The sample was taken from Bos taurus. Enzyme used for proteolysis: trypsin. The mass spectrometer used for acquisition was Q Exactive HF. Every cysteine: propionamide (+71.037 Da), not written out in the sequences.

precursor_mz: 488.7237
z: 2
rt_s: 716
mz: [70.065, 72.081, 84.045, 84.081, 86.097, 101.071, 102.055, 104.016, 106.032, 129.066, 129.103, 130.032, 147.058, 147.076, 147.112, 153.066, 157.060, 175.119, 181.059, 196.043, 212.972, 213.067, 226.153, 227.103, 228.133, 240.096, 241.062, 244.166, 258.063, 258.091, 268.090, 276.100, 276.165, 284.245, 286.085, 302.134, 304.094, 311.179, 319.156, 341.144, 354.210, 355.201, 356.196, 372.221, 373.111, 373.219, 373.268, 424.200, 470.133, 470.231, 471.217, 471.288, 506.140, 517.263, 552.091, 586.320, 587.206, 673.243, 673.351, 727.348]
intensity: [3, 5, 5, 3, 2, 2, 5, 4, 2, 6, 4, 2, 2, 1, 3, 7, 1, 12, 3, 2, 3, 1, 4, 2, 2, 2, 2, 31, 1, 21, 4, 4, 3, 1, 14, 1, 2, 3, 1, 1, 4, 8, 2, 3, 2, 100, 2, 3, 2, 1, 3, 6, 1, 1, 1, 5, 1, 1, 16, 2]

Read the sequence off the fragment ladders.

The precursor appears at m/z 488.7237 with charge 2+; its neutral mass is 975.433 Da.

y ladder, starting at 19.018 for water plus a proton, read from the C-terminus:
y1 147.112: +128.094 = K
y2 244.166: +97.054 = P
y3 372.221: +128.055 = Q
y4 471.288: +99.067 = V
y5 586.320: +115.032 = D
y6 673.351: +87.031 = S
Intact peptide (MH+) less the final y ion: 303.09 = a gap that fits C(+71.04) + E (order open)

Result: [303.09 Da]SDVQPK, incomplete where a mass is shown.

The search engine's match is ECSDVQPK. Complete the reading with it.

- EC(pam): calculated 303.089, observed 303.09
Its calculated mass is 975.433 Da, and the precursor gives 975.433.

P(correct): 0.99
Ions assigned: 147.112 y1; 244.166 y2; 372.221 y3; 471.288 y4; 586.320 y5; 673.351 y6; 424.200 y7²⁺; 304.094 b2; 129.103 y1-H2O; 226.153 y2-H2O; 354.210 y3-H2O; 355.201 y3-NH3; 286.085 b2-H2O; 373.111 b3-H2O; 587.206 b5-H2O; 102.055 a1; 276.100 a2; 302.134 internal-SDV; 70.065 imm(P); 72.081 imm(V); 84.045 imm(E-H2O); 84.081 imm(K-NH3); 101.071 imm(Q)